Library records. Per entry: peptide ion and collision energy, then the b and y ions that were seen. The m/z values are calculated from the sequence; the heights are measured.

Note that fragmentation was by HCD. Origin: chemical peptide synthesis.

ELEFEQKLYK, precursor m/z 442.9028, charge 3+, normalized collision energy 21
147.113 = 3.0 <y1> | 243.134 = 2.0 <b2> | 276.181 = 3.0 <y4(2+)> | 310.176 = 4.0 <y2> | 340.211 = 6.0 <y5(2+)> | 404.732 = 22.0 <y6(2+)>
423.260 = 3.0 <y3> | 478.266 = 100.0 <y7(2+)> | 542.787 = 65.0 <y8(2+)> | 551.355 = 1.0 <y4> | 599.329 = 4.0 <y9(2+)> | 679.414 = 2.0 <y5>
808.456 = 1.0 <y6>

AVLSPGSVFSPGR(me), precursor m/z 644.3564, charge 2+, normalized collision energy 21
171.113 = 14.0 <b2> | 284.197 = 21.0 <b3> | 343.209 = 7.0 <y3> | 371.229 = 54.0 <b4> | 430.241 = 9.0 <y4> | 459.246 = 79.0 <y9(2+)>
468.282 = 3.0 <b5> | 502.762 = 50.0 <y10(2+)> | 525.303 = 2.0 <b6> | 559.304 = 35.0 <y11(2+)> | 577.309 = 20.0 <y5> | 608.838 = 1.0 <y12(2+)>
612.335 = 4.0 <b7> | 676.378 = 7.0 <y6> | 711.404 = 8.0 <b8> | 763.410 = 4.0 <y7> | 820.431 = 6.0 <y8> | 858.472 = 5.0 <b9>
917.484 = 100.0 <y9> | 945.504 = 4.0 <b10> | 1004.516 = 23.0 <y10> | 1117.600 = 7.0 <y11>

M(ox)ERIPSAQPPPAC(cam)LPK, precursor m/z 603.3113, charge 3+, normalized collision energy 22
244.166 = 1.0 <y2> | 365.681 = 2.0 <b6(2+)> | 391.715 = 5.0 <y7(2+)> | 401.200 = 7.0 <b7(2+)> | 440.241 = 100.0 <y8(2+)> | 465.229 = 45.0 <b8(2+)>
513.755 = 7.0 <b9(2+)> | 546.270 = 6.0 <b4> | 562.282 = 1.0 <b10(2+)> | 685.370 = 4.0 <y6> | 730.355 = 3.0 <b6> | 782.423 = 14.0 <y7>
801.392 = 11.0 <b7> | 879.476 = 38.0 <y8> | 929.451 = 31.0 <b8>

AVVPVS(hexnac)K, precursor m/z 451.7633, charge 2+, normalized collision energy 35
147.113 = 6.0 <y1> | 171.113 = 100.0 <b2> | 270.181 = 16.0 <b3> | 317.176 = 2.0 <y4(2+)> | 367.234 = 14.0 <b4> | 466.302 = 3.0 <b5>
633.345 = 5.0 <y4>

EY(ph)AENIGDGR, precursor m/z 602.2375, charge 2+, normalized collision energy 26
175.119 = 3.0 <y1> | 232.140 = 22.0 <y2> | 347.167 = 10.0 <y3> | 373.080 = 11.0 <b2> | 404.189 = 100.0 <y4> | 444.117 = 5.0 <b3>
517.273 = 29.0 <y5> | 573.159 = 4.0 <b4> | 631.316 = 37.0 <y6> | 687.202 = 3.0 <b5> | 760.358 = 14.0 <y7> | 800.286 = 5.0 <b6>
831.396 = 28.0 <y8>

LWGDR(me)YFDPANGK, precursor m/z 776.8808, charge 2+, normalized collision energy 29
147.113 = 2.0 <y1> | 204.134 = 12.0 <y2> | 300.171 = 2.0 <b2> | 301.151 = 7.0 <y6(2+)> | 318.177 = 13.0 <y3> | 486.267 = 85.0 <y5>
541.275 = 5.0 <y9(2+)> | 952.468 = 6.0 <b7> | 1067.495 = 100.0 <b8> | 1235.584 = 9.0 <b10> | 1349.627 = 7.0 <b11> | 1406.649 = 2.0 <b12>

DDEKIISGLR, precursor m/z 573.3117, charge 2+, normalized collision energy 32
175.119 = 11.0 <y1> | 231.061 = 18.0 <b2> | 345.224 = 10.0 <y3> | 360.104 = 12.0 <b3> | 393.763 = 19.0 <y7(2+)> | 432.257 = 42.0 <y4>
458.285 = 21.0 <y8(2+)> | 486.256 = 2.0 <b9(2+)> | 488.199 = 8.0 <b4> | 515.798 = 13.0 <y9(2+)> | 545.341 = 100.0 <y5> | 601.283 = 22.0 <b5>
658.425 = 92.0 <y6> | 714.367 = 4.0 <b6> | 786.520 = 18.0 <y7> | 915.562 = 4.0 <y8>

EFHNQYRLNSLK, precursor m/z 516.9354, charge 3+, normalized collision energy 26
147.113 = 31.6 <y1> | 414.177 = 10.5 <b3> | 447.264 = 5.3 <y7(2+)> | 568.315 = 84.2 <y9(2+)> | 601.789 = 10.5 <b9(2+)> | 636.844 = 100.0 <y10(2+)>
645.305 = 26.3 <b10(2+)> | 701.847 = 15.8 <b11(2+)>

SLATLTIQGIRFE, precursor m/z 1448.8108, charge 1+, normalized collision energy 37
148.060 = 6.0 <y1> | 201.123 = 96.4 <b2> | 272.160 = 79.8 <b3> | 295.129 = 28.6 <y2> | 373.208 = 100.0 <b4> | 451.230 = 21.4 <y3>
486.292 = 20.2 <b5> | 564.314 = 15.5 <y4> | 587.340 = 33.3 <b6> | 621.336 = 28.6 <y5> | 749.394 = 21.4 <y6> | 862.478 = 17.9 <y7>
885.504 = 7.1 <b9> | 963.526 = 10.7 <y8> | 1076.610 = 14.3 <y9> | 1154.689 = 22.6 <b11> | 1177.658 = 7.1 <y10> | 1301.758 = 10.7 <b12>

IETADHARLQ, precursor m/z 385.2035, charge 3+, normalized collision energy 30
147.076 = 46.0 <y1> | 243.134 = 20.0 <b2> | 244.153 = 2.0 <y4(2+)> | 260.160 = 12.0 <y2> | 312.682 = 80.0 <y5(2+)> | 370.196 = 50.0 <y6(2+)>
405.714 = 48.0 <y7(2+)> | 416.262 = 29.0 <y3> | 447.725 = 25.0 <b8(2+)> | 456.238 = 83.0 <y8(2+)> | 487.299 = 100.0 <y4> | 520.760 = 53.0 <y9(2+)>
624.358 = 68.0 <y5> | 739.385 = 50.0 <y6> | 810.422 = 35.0 <y7> | 894.443 = 2.0 <b8> | 911.469 = 3.0 <y8>

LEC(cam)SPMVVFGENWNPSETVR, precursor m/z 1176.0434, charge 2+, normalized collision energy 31
175.119 = 14.0 <y1> | 243.134 = 21.0 <b2> | 274.187 = 6.0 <y2> | 375.235 = 15.0 <y3> | 403.165 = 18.0 <b3> | 490.197 = 8.0 <b4>
504.278 = 6.0 <y4> | 591.310 = 5.0 <y5> | 616.289 = 3.0 <y10(2+)> | 688.362 = 73.0 <y6> | 718.290 = 11.0 <b6> | 802.405 = 33.0 <y7>
817.358 = 14.0 <b7> | 916.427 = 10.0 <b8> | 931.449 = 8.0 <y16(2+)> | 988.485 = 16.0 <y8> | 1102.528 = 31.0 <y9> | 1231.570 = 15.0 <y10>
1288.592 = 68.0 <y11> | 1435.660 = 100.0 <y12> | 1534.729 = 75.0 <y13> | 1633.797 = 19.0 <y14> | 1764.837 = 3.0 <y15> | 1861.890 = 21.0 <y16>
1948.922 = 3.0 <y17>